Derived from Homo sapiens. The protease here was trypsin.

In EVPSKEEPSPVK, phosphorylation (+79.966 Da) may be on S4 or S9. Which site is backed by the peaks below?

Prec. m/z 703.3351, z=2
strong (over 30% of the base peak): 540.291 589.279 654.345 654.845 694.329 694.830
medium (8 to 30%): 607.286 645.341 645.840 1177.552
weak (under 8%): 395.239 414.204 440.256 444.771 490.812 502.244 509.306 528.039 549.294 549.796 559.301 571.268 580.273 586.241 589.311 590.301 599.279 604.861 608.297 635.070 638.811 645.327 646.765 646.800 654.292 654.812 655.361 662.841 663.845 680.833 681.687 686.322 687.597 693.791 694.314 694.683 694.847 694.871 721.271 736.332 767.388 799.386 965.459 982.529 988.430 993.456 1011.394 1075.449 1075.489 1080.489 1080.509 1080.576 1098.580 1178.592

The fragment evidence, y5 at 607.286, y6 at 736.332 and y8 at 993.456, agrees with S9 but not with S4. Result: site S9, EVPSKEEPS(ph)PVK.

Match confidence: near certain
Peaks accounted for:
509.306	y5-H3PO4
540.291	y10-H3PO4 2+
580.273	y10-H2O 2+
589.279	y10 2+
607.286	y5
638.811	y11 2+
654.345	parent-H3PO4 2+
654.845	parent-H3PO4 2+ isotope
694.329	parent-H2O 2+
694.830	parent-NH3 2+
736.332	y6
767.388	y7-H3PO4
799.386	b7
965.459	b9-H3PO4
982.529	y9-H3PO4
993.456	y8
1080.489	y9
1177.552	y10